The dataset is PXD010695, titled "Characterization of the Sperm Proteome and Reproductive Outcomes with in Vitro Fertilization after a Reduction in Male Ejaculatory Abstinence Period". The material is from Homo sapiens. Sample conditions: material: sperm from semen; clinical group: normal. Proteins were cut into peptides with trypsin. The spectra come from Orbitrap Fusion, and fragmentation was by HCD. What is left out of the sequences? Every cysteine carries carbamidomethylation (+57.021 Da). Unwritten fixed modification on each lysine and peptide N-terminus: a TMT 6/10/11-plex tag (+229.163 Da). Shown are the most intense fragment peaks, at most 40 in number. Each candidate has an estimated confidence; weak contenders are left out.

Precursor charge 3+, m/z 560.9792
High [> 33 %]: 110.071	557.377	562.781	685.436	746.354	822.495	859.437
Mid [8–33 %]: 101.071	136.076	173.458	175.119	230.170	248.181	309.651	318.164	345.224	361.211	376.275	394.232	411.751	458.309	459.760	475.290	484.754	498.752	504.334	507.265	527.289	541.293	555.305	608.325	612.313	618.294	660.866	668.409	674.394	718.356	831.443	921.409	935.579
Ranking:
#1 MPCQLHQVIVAR - confident, 99%
PTMs: only the fixed ones | Molecular formula: C70[13C]4H126N21[15N]O18S2 | Monoisotopic mass: 1679.9166 Da | Mass error: -0.5 ppm | Bonds covered: 9 of 11 | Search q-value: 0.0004 | From protein: Calpain-2 catalytic subunit (CAPN2, P17655) | Position in protein: 638-649 | Taxon: Homo sapiens | Observed mass: 1679.916 Da | Order not shown by the fragments: P2-C3, V10-A11
Peak labels: 101.071 (imm. Q), 110.071 (imm. H), 175.119 (y1), 230.170 (tag ion), 345.224 (y3), 361.211 (b1), 411.751 (y7^2+), 458.309 (y4), 498.752 (b6^2+), 507.265 (QLHQ internal), 555.305 (precursor-NH3^3+), 557.377 (y5), 562.781 (b7^2+), 612.313 (b8^2+), 618.294 (b3), 660.866 (y11^2+), 668.409 (y6-NH3), 685.436 (y6), 718.356 (a4), 746.354 (b4), 822.495 (y7), 831.443 (a5), 859.437 (b5), 935.579 (y8)